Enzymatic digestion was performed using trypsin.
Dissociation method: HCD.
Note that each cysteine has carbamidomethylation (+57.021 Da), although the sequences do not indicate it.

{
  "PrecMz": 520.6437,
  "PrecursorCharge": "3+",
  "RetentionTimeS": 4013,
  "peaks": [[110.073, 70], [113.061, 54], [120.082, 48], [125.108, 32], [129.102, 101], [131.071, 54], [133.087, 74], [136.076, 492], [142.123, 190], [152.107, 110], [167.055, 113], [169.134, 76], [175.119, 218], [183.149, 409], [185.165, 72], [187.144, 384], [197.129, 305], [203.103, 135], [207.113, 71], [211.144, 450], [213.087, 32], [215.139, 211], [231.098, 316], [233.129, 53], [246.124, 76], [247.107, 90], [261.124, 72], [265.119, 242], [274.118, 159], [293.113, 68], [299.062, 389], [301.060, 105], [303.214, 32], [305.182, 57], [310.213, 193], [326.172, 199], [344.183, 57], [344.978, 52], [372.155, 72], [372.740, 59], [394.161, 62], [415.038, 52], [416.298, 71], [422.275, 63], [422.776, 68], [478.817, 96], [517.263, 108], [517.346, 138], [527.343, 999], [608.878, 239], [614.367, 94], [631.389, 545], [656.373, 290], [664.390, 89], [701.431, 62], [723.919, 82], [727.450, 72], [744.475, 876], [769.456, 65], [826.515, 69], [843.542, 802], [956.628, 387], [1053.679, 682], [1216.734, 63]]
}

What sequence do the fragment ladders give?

The neutral mass calculated from the precursor m/z 520.6437 and charge 3+ is 1558.909 Da.

y-ion series, C-terminus onward, starting at 19.018 (water plus a proton):
y1 175.119: +156.101 = R
y2 303.214: +128.095 = K
y3 416.298: +113.084 = L/I
y4 517.346: +101.048 = T
y5 631.389: +114.043 = N
y6 744.475: +113.086 = L/I
y7 843.542: +99.067 = V
y8 956.628: +113.086 = L/I
y9 1053.679: +97.051 = P
y10 1216.734: +163.055 = Y
Interval from the last y ion to the full peptide (MH+): 343.18 = an unread stretch

b series, read from the N-terminus, beginning at a proton (1.007):
b2 215.139: +214.132 = maybe L/I + T; order not shown
b3 344.183: +129.044 = E

So far the sequence reads <gap 214.132>EYPLVLNTLKR, with masses in place of the unread parts. L = Leu or Ile.

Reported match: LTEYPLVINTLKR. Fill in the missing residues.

LT accounts for the 214.132 gap (calc. 214.132).
The peptide's calculated mass is 1558.908 Da.

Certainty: confident
Annotated peaks: {"175.119": "y1", "303.214": "y2", "416.298": "y3", "517.346": "y4", "631.389": "y5", "744.475": "y6", "372.740": "y6++", "843.542": "y7", "422.275": "y7++", "956.628": "y8", "478.817": "y8++", "1053.679": "y9", "527.343": "y9++", "1216.734": "y10", "608.878": "y10++", "723.919": "y12++", "215.139": "b2", "344.183": "b3", "614.367": "y5-NH3", "727.450": "y6-NH3", "826.515": "y7-NH3", "664.390": "y11-H2O++", "197.129": "b2-H2O", "326.172": "b3-H2O", "187.144": "a2", "183.149": "int(PL-CO)", "203.103": "int(TE-CO)", "211.144": "int(PL)", "213.087": "int(TE-H2O)", "231.098": "int(TE)", "233.129": "int(YP-CO)", "261.124": "int(YP)", "265.119": "int(EY-CO)", "293.113": "int(EY)", "310.213": "int(PLV)", "394.161": "int(TEY)", "136.076": "imm Y", "422.776": "y7++ M+1"}